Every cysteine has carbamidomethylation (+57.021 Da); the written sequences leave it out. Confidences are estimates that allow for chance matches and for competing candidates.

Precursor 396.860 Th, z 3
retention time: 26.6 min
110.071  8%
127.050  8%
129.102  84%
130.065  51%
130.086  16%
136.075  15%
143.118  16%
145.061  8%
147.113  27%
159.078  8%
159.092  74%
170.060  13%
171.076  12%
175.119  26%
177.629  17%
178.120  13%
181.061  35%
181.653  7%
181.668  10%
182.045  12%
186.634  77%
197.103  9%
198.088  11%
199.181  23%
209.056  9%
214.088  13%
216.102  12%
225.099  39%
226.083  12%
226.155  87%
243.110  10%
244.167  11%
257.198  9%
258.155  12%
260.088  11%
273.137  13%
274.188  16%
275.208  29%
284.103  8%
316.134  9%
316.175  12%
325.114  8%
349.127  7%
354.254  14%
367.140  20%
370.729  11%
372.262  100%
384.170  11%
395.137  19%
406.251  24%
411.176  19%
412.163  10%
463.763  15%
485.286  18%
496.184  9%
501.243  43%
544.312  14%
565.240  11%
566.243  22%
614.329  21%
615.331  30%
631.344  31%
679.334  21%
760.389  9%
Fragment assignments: y1 +K at 147.113 | y2 +K at 275.208 | y3 +P at 372.262 | y3²⁺ at 186.634 | y5 +GD at 544.312 | y6 +S at 631.344 | y6²⁺ at 316.175 | y7 +E at 760.389 | b2 +QN at 243.110 | y1-H2O at 129.102 | y1-NH3 at 130.086 | y2-H2O at 257.198 | y3-H2O at 354.254 | y3-NH3²⁺ at 178.120 | b2-H2O at 225.099 | b2-NH3 at 226.083 | b3-H2O at 411.176 | b3-NH3 at 412.163 | int SGD at 260.088 | immonium W at 159.092
Likeliest peptide: QNWESGDPKK, probability 0.99
Molecular formula: C51H77N15O18
Calculated mass: 1187.5571 Da
Backbone bonds with an ion: 7 of 9
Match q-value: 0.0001
Observed mass: 1187.558 Da

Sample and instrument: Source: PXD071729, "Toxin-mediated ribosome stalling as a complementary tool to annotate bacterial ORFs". organism=Mycobacterium tuberculosis H37Rv. The digest was prepared with trypsin. Analysis was carried out on Orbitrap Eclipse.